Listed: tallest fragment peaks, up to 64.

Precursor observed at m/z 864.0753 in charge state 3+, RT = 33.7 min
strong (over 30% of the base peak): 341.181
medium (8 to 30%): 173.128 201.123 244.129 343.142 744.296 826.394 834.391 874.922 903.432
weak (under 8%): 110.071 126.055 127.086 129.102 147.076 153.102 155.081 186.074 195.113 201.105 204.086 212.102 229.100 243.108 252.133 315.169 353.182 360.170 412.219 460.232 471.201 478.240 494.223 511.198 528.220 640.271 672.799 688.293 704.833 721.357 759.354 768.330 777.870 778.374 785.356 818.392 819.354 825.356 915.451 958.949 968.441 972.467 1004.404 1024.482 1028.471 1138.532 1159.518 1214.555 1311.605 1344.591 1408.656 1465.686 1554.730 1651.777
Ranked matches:
  SLNPMNQGPPPIGQMGHPMQHPPQ, probability 99%
Theoretical neutral mass: 2589.2039 Da; Error: +0.1 ppm; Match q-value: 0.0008; Species: Diaphorina citri; Observed mass: 2589.204 Da; Residues the ladder does not order: S1-L2, N6-Q7, P11-I12, G13-Q14, G16-H17, P18-Q20
Interpreted peaks: 147.08 = y1, 244.13 = y2, 341.18 = y3, 478.24 = y4, 834.39 = y7, 1028.47 = y9, 1159.52 = y10, 1344.59 = y12, 672.80 = y12++, 1554.73 = y14, 777.87 = y14++, 1651.78 = y15, 826.39 = y15++, 874.92 = y16++, 903.43 = y17++, 1024.48 = y19++, 1138.53 = y21++, 759.35 = y21+++, 201.12 = b2, 315.17 = b3, 412.22 = b4, 785.36 = b7, 460.23 = y4-H2O, 958.95 = y18-NH3++, 640.27 = b6-NH3, 768.33 = b7-NH3, 825.36 = b8-NH3, 173.13 = a2, 127.09 = internal-GP-CO, 155.08 = internal-GP, 195.11 = internal-PP, 201.11 = internal-PM-CO, 212.10 = internal-NP, 229.10 = internal-PM, 243.11 = internal-NQ, 252.13 = internal-GPP, 343.14 = internal-NPM, 471.20 = internal-PMNQ, 528.22 = internal-PMNQG, 110.07 = H immonium, 778.37 = y14++ isotope

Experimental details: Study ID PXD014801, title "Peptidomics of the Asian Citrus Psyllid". The origin of the sample is Diaphorina citri. The spectra come from peptides that were not subjected to protease digestion. Analysis was carried out on Orbitrap Fusion Lumos.